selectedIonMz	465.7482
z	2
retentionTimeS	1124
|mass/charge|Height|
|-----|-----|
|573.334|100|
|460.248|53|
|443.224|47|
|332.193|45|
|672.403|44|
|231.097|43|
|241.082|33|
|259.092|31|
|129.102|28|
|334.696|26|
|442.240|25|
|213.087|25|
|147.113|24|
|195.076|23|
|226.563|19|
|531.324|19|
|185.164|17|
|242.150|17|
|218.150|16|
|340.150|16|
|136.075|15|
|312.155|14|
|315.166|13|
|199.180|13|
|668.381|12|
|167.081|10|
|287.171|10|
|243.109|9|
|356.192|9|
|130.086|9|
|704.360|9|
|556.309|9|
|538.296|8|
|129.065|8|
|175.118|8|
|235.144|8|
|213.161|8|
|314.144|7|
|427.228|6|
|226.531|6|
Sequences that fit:
* EEVLQNAK (possible, 50%)
* EEVIQNAK (possible, 50%)
Precursor neutral mass: 929.482 Da
Identified fragments (first sequence): 147.113 -> y1 +K | 218.150 -> y2 +A | 332.193 -> y3 +N | 460.248 -> y4 +Q | 573.334 -> y5 +L | 287.171 -> y5²⁺ | 672.403 -> y6 +V | 259.092 -> b2 +EE | 129.102 -> y1-H2O | 130.086 -> y1-NH3 | 315.166 -> y3-NH3 | 442.240 -> y4-H2O | 443.224 -> y4-NH3 | 556.309 -> y5-NH3 | 241.082 -> b2-H2O | 340.150 -> b3-H2O | 231.097 -> a2 | 185.164 -> internal-VL-CO | 213.161 -> internal-VL | 242.150 -> internal-LQ | 243.109 -> internal-QN | 314.144 -> internal-QNA | 356.192 -> internal-LQN | 427.228 -> internal-LQNA

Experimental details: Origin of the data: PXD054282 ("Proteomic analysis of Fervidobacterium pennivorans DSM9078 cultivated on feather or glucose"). The material is from Fervidobacterium pennivorans DSM 9078. Recorded for this sample: strain: DSM 9078; genome: CP003260. Digestion was done with trypsin. Measurements were performed with Orbitrap Exploris 480 as the instrument.